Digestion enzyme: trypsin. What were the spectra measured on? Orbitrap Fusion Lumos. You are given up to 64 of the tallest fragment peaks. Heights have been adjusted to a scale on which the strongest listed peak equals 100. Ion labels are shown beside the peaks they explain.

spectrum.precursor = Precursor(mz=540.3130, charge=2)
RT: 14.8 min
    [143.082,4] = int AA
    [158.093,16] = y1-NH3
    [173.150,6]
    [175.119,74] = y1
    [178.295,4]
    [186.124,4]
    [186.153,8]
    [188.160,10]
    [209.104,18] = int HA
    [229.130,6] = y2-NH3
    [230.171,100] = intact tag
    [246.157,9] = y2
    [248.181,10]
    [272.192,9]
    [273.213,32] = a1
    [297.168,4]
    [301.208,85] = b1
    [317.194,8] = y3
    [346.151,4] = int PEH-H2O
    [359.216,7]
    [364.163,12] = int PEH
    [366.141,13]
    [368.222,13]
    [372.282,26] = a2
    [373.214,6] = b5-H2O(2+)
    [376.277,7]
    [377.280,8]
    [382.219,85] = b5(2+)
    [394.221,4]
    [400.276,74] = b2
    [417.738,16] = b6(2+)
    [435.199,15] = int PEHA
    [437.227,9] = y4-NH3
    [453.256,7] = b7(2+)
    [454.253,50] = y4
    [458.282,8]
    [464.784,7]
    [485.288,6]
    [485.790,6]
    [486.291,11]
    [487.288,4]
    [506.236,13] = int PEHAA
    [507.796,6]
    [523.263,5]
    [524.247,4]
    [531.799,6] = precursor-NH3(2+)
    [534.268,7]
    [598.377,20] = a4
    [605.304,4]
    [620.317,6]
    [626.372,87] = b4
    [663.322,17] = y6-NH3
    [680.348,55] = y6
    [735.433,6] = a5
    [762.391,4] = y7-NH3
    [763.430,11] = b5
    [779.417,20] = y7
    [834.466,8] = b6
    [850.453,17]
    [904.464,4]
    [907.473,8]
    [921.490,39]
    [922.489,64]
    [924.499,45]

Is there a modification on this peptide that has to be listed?
Yes, a TMT 6/10/11-plex tag on the N-terminus.

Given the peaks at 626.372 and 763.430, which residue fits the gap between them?
That is a gap of 137.058, so it matches histidine (H) (residue mass 137.059).

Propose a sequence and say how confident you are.
(+229.16)-AVPEHAAR
Match probability: 99%

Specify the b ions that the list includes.
b1, b2, b4, b5, b6 and b7.

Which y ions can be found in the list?
y1, y2, y3, y4, y6 and y7.